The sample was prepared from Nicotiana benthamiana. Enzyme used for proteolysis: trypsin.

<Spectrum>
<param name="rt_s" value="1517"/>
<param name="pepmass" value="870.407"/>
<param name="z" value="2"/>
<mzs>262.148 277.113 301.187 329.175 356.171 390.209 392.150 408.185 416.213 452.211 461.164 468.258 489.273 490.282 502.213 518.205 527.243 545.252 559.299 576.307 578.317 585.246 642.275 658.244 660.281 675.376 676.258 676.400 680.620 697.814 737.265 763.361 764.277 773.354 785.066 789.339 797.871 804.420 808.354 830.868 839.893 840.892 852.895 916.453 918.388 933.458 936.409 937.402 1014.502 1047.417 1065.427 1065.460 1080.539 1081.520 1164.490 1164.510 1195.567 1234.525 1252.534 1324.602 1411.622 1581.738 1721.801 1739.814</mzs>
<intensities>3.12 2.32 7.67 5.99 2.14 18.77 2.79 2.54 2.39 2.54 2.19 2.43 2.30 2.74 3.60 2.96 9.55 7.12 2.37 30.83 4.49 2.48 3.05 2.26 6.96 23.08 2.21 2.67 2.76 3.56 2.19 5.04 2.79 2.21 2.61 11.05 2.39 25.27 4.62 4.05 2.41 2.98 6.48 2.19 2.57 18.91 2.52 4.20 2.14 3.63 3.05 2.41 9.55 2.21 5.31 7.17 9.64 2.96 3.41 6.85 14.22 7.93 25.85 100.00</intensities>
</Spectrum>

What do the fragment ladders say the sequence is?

The precursor's neutral mass is 1738.799 Da, given m/z 870.407 and charge 2+.

Stepping through the y ions from the C-terminus, beginning from water plus a proton (19.018):
y2 262.148: +243.130 = possibly D + K, or R + S (order not shown)
y3 390.209: +128.061 = Q
y4 489.273: +99.064 = V
y5 576.307: +87.034 = S
y6 675.376: +99.069 = V
y7 804.420: +129.044 = E
y8 933.458: +129.038 = E
y9 1080.539: +147.081 = F
y10 1195.567: +115.028 = D
y11 1324.602: +129.035 = E
y12 1411.622: +87.020 = S
y14 1581.738: +170.116 = possibly A + V, or G + L/I (order not shown)
Difference between MH+ and the last y ion: 158.07 = possibly A + S, or G + T (order not shown)

b ions read from the N-terminal end; the starting point is a proton (1.007):
b ion 416.213: +415.206 = an unassigned stretch
b ion 545.252: +129.039 = E
b ion 660.281: +115.029 = D
b ion 936.409: +276.128 = possibly E + F, or L/I + Y (order not shown)
b ion 1164.510: +228.101 = possibly D + L/I, or E + V, or M + P, or N + N (order not shown)

Partial sequence: <gap 158.07><gap 170.116>SEDFEEVSVQ<gap 243.130>.

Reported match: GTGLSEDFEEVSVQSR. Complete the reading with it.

GT weighs 158.069, for the gap of 158.07.
GL weighs 170.106, for the gap of 170.116.
SR weighs 243.133, for the gap of 243.130.
Calculated mass 1738.801 Da; observed 1738.799 Da.

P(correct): 0.99
Ion assignments: y2 = 262.148; y3 = 390.209; y4 = 489.273; y5 = 576.307; y6 = 675.376; y7 = 804.420; y8 = 933.458; y9 = 1080.539; y10 = 1195.567; y11 = 1324.602; y12 = 1411.622; y14 = 1581.738; b5 = 416.213; b6 = 545.252; b7 = 660.281; b9 = 936.409; b10 = 1065.427; b11 = 1164.510; y8-NH3 = 916.453; y12-NH3(2+) = 697.814; b6-H2O = 527.243; b7-H2O = 642.275; b8-H2O = 789.339; b9-H2O = 918.388; b10-H2O = 1047.417; prec = 1739.814